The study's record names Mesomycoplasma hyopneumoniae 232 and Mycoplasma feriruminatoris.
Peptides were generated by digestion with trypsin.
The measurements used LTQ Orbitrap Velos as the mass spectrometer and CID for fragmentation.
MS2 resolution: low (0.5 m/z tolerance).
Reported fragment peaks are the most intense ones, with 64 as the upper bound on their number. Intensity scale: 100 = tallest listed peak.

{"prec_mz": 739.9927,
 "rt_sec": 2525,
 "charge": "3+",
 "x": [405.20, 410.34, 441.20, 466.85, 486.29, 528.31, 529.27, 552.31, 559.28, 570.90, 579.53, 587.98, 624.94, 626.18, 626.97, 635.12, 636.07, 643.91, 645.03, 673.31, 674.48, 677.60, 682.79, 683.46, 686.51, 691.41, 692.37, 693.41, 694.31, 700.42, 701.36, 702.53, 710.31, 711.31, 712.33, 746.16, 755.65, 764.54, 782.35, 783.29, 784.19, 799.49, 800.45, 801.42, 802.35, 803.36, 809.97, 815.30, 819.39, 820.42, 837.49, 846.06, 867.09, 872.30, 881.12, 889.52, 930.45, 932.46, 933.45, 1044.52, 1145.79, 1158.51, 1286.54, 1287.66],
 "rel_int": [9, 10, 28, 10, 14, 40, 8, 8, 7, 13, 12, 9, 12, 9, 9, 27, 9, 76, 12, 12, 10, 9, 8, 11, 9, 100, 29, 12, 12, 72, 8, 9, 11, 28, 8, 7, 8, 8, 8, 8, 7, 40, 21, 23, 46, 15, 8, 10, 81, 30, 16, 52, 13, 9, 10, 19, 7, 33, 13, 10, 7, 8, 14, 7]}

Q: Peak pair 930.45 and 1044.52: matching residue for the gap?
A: gap=114.07; residue=asparagine (N); residue mass=114.04

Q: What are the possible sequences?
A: LENENQSDNNQIQYSPSTH - 99%

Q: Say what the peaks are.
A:
ion	m/z
y7(2+)	410.34
y4	441.20
y8(2+)	466.85
b4	486.29
y5	528.31
y5 13C	529.27
b10-H2O(2+)	570.90
y10(2+)	587.98
b11(2+)	643.91
y6-H2O	673.31
y6	691.41
y6 13C	692.37
b12(2+)	700.42
y12(2+)	702.53
b6-H2O	710.31
b6-NH3	711.31
b6-NH3 13C	712.33
y13(2+)	746.16
b13(2+)	764.54
y7-NH3	802.35
y7-NH3 13C	803.36
y14(2+)	809.97
b7	815.30
y7	819.39
y7 13C	820.42
b14(2+)	846.06
y15(2+)	867.09
b15(2+)	889.52
b8	930.45
y8	932.46
y8 13C	933.45
b9	1044.52
b10	1158.51
b11	1286.54
b11 13C	1287.66

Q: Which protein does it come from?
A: PB1 domain-containing protein (mhp683, Q5ZZM4, Mesomycoplasma hyopneumoniae), residues 1023 to 1041.

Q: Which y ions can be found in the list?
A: y4, y5, y6, y7, y8, y10, y12, y13, y14 and y15.